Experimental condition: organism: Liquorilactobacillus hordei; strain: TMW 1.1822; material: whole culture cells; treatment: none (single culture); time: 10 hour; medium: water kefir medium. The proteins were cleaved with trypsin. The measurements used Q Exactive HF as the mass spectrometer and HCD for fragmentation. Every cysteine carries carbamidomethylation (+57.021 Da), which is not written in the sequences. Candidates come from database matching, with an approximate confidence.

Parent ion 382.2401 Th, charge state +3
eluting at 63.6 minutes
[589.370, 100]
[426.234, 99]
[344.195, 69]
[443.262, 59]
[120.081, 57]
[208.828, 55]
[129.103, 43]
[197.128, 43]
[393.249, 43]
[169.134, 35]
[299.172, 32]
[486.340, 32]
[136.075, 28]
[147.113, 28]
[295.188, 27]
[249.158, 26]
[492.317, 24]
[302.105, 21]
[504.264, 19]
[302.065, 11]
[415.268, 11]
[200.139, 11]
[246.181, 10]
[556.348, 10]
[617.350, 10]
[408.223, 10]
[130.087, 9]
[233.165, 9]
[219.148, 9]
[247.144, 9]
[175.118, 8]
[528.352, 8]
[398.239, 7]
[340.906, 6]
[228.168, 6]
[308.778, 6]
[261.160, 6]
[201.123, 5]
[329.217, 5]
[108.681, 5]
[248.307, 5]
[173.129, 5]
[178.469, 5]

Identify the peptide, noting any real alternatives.
KVTNIPVFVK, very strong

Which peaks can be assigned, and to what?
immonium F (120.081); y1-H2O (129.103); y1-NH3 (130.087); y1 (147.113); internal VT-CO (173.129); y3++ (197.128); internal VT (201.123); internal VF-CO (219.148); b2 (228.168); y2 (246.181); internal VF (247.144); y5++ (295.188); b3 (329.217); internal PVF (344.195); y3 (393.249); a4 (415.268); b4-NH3 (426.234); b4 (443.262); y4 (492.317); a5 (528.352); b5 (556.348); y5 (589.370)

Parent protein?
Dihydroorotate dehydrogenase (pyrD, A0A3Q8CCR9, Liquorilactobacillus hordei), residues 161 to 170.

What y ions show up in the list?
y1, y2, y3, y4 and y5.